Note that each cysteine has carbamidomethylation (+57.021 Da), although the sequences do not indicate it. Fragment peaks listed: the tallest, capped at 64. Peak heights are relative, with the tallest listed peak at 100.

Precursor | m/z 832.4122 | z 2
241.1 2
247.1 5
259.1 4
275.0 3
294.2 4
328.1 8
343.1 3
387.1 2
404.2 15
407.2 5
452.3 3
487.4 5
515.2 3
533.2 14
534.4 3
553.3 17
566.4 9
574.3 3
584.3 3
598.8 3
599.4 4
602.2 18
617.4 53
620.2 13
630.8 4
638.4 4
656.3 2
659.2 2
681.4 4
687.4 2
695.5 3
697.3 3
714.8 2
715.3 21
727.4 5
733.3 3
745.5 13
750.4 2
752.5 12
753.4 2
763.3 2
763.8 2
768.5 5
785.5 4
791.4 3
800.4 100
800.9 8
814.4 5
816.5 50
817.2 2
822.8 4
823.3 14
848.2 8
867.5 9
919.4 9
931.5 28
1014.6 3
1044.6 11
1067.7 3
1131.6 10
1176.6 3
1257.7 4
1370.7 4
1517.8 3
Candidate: [-17.0265]-QYEESLDAKPLLM[+15.9949]K 0.99
Mods: cyclisation to pyroglutamate on the N-terminus and oxidation on M13; Formula: C74H118N16O25S; Monoisotopic mass: 1662.8175 Da; Precursor mass error: -4.6 ppm; From protein: Peroxisomal membrane protein MPV17 (AB1Y20_000207, A0AB34K7J3); Protein positions: 102-115; Measured neutral mass: 1662.810 Da
Peak labels:
241.1 2 unknown
247.1 5 a2
259.1 4 unknown
275.0 3 b2
294.2 4 y2
328.1 8 unknown
343.1 3 unknown
387.1 2 b3-NH3
404.2 15 b3
407.2 5 y3
452.3 3 unknown
487.4 5 unknown
515.2 3 b4-H2O
533.2 14 b4
534.4 3 unknown
553.3 17 unknown
566.4 9 y10(2+)
574.3 3 unknown
584.3 3 unknown
598.8 3 unknown
599.4 4 y5-H2O
602.2 18 b5-H2O
617.4 53 y5
620.2 13 b5
630.8 4 y11(2+)
638.4 4 unknown
656.3 2 unknown
659.2 2 unknown
681.4 4 unknown
687.4 2 unknown
695.5 3 y12(2+)
697.3 3 unknown
714.8 2 unknown
715.3 21 b6-H2O
727.4 5 y6-H2O
733.3 3 b6
745.5 13 y6
750.4 2 unknown
752.5 12 unknown
753.4 2 unknown
763.3 2 unknown
763.8 2 unknown
768.5 5 unknown
785.5 4 unknown
791.4 3 unknown
800.4 100 unknown
800.9 8 unknown
814.4 5 unknown
816.5 50 y7
817.2 2 unknown
822.8 4 unknown
823.3 14 parent-H2O(2+)
848.2 8 b7
867.5 9 unknown
919.4 9 b8
931.5 28 y8
1014.6 3 unknown
1044.6 11 y9
1067.7 3 unknown
1131.6 10 y10
1176.6 3 unknown
1257.7 4 b11
1370.7 4 b12
1517.8 3 b13

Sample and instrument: Taxon: Prymnesium parvum. The sample: strain: 12B1; material: lyophilized cell pellet; extract: tryptic peptides (urea/SDS lysate). The protein sample was treated with trypsin for digestion. Spectra were recorded on Orbitrap Fusion using CID fragmentation. MS2 resolution: low (0.5 m/z tolerance).